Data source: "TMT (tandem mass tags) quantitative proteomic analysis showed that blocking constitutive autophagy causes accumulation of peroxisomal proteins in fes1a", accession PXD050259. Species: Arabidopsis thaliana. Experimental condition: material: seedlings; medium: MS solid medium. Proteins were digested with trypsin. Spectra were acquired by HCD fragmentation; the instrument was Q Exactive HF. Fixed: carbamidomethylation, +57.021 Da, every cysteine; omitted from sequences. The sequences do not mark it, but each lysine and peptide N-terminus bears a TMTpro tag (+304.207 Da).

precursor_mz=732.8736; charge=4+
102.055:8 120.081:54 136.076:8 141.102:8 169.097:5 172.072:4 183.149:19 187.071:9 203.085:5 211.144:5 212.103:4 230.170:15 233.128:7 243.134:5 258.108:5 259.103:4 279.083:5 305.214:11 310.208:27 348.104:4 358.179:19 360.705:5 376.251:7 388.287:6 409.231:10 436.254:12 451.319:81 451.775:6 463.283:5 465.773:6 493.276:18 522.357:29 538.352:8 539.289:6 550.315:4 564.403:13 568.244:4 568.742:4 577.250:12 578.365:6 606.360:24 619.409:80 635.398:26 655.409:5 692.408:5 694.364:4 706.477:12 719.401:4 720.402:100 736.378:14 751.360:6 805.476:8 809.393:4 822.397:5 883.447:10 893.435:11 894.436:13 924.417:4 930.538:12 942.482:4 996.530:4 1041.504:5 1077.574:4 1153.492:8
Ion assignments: {"451.32": "y1+ +K", "522.36": "y2+ +A", "619.41": "y3+ +P", "310.21": "y3++", "805.48": "y5+ +GE", "436.25": "b1+ +M", "493.28": "b2+ +G", "606.36": "b3+ +I", "720.40": "b4+ +N", "930.54": "b6+ +PI", "1077.57": "b7+ +M(+15.99)", "578.37": "a3+", "692.41": "a4+", "141.10": "internal PA-CO", "169.10": "internal PA", "172.07": "internal GN", "183.15": "internal PI-CO", "187.07": "internal GE", "211.14": "internal PI", "212.10": "internal NP", "243.13": "internal EL", "258.11": "internal AGE", "259.10": "internal SGN", "279.08": "internal M(+15.99)M", "358.18": "internal PIM(+15.99)", "102.06": "E immonium", "305.21": "intact tag"}
Interpretation: MGINPIM(+15.99)MSAGELESGNAGEPAK
Assignment confidence: probable
Molecular formula: C111[13C]14H208N28[15N]4O41S3 | Share of listed intensity explained: 61% | Neutral mass: 2927.465 Da | Order not fixed by the main ion series: P5-I6, M8-A18, G19-E20